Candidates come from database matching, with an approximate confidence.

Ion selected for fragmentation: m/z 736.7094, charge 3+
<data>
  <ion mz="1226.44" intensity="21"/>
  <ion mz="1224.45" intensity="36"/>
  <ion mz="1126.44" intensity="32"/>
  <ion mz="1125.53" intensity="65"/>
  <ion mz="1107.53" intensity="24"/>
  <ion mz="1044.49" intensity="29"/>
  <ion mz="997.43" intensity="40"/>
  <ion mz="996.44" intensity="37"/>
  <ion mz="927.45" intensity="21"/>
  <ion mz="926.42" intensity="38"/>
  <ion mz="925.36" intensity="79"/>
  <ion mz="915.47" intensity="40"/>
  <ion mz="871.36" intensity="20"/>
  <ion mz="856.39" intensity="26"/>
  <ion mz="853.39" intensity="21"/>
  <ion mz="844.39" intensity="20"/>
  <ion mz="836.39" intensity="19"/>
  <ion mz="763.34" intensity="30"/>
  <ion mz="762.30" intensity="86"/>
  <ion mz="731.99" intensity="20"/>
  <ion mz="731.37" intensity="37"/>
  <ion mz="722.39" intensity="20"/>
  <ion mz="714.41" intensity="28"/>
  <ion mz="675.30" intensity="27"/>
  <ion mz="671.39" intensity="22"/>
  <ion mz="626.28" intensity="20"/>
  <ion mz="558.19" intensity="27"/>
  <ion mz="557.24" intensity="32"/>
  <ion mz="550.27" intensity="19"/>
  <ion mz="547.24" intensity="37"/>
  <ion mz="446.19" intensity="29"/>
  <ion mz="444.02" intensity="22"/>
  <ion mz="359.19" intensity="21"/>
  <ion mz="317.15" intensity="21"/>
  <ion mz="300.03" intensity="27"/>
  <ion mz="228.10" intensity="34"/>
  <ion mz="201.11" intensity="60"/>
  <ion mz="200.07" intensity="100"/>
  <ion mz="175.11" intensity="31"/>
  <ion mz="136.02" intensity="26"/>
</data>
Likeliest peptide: NISELINSIVEAYSQTEAAR - 0.99
Modifications: none
Molecular formula: C94H154N26O35
Calculated mass: 2207.1070 Da
Precursor mass error: -0.3 ppm
Share of listed intensity explained: 60%
Cleavages seen: 13 of 19
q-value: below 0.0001
Species: Trichodesmium erythraeum
Neutral mass: 2207.106 Da
Assigned peaks: a2 (200.07), y7 (762.30), y8 (925.36), y10 (1125.53), y8 isotope (926.42), y5 (547.24), y9 (996.44), y11 (1224.45), b2 (228.10), b5 (557.24), y10 isotope (1126.44), y1 (175.11), y7 isotope (763.34), y4 (446.19), y3-NH3 (300.03), y6 (675.30), Imm-Y (136.02), b8-H2O (853.39), y3 (317.15), b8 (871.36)

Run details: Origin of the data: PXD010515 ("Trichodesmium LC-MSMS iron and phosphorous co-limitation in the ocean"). Species: Trichodesmium erythraeum IMS101. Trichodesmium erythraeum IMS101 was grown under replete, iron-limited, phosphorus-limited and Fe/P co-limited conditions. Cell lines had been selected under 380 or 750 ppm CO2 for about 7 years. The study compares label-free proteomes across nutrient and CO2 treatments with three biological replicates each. Experimental condition: strain: IMS101. Digested with trypsin. The instrument in this experiment was Orbitrap Fusion. Fragment masses are of low resolution, good to about 0.5 m/z.